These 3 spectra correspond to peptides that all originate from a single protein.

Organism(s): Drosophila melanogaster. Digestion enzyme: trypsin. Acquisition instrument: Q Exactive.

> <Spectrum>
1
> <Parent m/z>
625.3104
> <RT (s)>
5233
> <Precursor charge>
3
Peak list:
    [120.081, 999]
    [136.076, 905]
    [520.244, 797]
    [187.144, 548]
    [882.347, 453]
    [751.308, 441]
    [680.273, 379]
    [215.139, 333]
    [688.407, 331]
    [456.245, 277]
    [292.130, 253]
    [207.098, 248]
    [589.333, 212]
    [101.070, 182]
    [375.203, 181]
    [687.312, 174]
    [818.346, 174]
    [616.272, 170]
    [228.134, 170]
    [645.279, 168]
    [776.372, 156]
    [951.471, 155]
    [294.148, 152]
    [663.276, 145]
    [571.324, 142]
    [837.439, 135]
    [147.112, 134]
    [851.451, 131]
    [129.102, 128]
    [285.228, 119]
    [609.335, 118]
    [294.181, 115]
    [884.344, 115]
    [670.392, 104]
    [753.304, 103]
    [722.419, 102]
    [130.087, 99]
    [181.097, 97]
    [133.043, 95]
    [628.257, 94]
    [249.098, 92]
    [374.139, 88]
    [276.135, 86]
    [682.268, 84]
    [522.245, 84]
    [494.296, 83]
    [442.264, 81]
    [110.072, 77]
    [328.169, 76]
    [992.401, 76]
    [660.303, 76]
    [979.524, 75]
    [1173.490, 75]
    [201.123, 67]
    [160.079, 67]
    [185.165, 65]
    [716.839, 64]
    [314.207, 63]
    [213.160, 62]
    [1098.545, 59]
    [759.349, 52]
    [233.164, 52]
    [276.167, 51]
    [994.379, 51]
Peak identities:
101.07,a_1
110.07,immonium H
120.08,immonium F
129.10,y_1-H2O
130.09,y_1-NH3
136.08,immonium Y
147.11,y_1
207.10,b_3²⁺
249.10,b_2-NH3
294.18,y_2
375.20,int. IFN
494.30,y_4
609.34,y_5
645.28,b_5-H2O
663.28,b_5
722.42,y_6
759.35,b_6-NH3
776.37,b_6
837.44,y_7
951.47,y_8
1098.55,y_9
Possible identities: {"QHFSYIFNDLN(deam)TVFK": "fairly confident, 95%"}

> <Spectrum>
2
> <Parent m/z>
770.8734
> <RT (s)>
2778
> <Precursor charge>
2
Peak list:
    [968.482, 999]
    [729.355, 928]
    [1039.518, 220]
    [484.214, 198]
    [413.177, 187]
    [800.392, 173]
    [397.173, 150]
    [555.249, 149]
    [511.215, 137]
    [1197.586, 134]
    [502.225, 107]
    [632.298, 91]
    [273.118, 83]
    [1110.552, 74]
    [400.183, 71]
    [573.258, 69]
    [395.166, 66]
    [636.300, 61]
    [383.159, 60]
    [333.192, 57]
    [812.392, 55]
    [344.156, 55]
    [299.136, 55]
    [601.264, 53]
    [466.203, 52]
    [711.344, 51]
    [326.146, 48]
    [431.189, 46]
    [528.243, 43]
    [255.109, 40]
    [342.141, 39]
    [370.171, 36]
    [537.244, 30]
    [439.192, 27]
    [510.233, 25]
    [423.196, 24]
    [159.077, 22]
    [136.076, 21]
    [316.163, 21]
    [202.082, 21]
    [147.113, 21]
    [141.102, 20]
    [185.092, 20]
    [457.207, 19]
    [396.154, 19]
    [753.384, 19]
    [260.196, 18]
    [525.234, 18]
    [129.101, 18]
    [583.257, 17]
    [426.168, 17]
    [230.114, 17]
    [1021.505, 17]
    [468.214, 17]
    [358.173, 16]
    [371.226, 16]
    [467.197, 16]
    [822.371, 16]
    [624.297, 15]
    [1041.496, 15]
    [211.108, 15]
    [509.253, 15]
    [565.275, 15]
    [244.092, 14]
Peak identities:
129.10,y_1-H2O
147.11,y_1
159.08,b_2
185.09,int. PS
202.08,int. SGG
230.11,int. ASA
255.11,b_4-H2O
273.12,b_4
316.16,y_2-NH3
326.15,b_5-H2O
333.19,y_2
344.16,b_5
397.17,int. PPSD
413.18,b_6-H2O
431.19,b_6
484.21,b_7-H2O
502.23,b_7
555.25,b_8-H2O
573.26,b_8
632.30,y_5
711.34,y_6-H2O
729.36,y_6
800.39,y_7
812.39,b_11
968.48,y_9
1021.51,y_10-H2O
1039.52,y_10
1110.55,y_11
1197.59,y_12
Possible identities: {"ASGGASAAPAAPPSDWK": "confident, 99%"}

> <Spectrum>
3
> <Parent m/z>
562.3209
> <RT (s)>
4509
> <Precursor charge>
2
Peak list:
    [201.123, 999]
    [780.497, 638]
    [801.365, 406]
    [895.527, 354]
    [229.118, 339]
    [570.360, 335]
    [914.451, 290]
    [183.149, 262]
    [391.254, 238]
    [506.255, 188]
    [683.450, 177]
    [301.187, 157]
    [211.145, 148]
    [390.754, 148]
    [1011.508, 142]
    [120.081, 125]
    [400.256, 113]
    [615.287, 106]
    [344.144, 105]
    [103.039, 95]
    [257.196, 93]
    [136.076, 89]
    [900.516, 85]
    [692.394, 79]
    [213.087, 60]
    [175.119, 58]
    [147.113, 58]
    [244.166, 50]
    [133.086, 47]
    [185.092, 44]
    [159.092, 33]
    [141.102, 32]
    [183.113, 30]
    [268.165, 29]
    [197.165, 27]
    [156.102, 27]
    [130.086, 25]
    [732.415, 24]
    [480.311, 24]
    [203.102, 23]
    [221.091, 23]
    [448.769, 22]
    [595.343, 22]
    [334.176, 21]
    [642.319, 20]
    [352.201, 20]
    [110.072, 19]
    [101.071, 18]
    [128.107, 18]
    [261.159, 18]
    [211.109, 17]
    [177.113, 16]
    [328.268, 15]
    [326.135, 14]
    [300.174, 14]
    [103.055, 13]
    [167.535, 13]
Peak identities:
130.09,y_1-NH3
147.11,y_1
183.15,int. PL-CO
185.09,int. DP-CO
201.12,a_2
211.11,b_2-H2O
211.15,int. PL
213.09,int. DP
229.12,b_2
244.17,y_2
268.17,int. PLG
301.19,y_3
326.14,b_3-H2O
344.14,b_3
390.75,y_8²⁺
400.26,y_4
570.36,y_6
683.45,y_7
780.50,y_8
895.53,y_9
Possible identities: {"DLDPLGIVGPK": "confident, 99%"}

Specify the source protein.
2-oxoglutarate dehydrogenase, mitochondrial (Ogdh2, Q95T35).

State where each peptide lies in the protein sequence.
ASGGASAAPAAPPSDWK (122-138), DLDPLGIVGPK (162-172), QHFSYIFNDLNTVFK (191-205).

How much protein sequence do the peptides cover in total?
43 of 1282 residues (3%).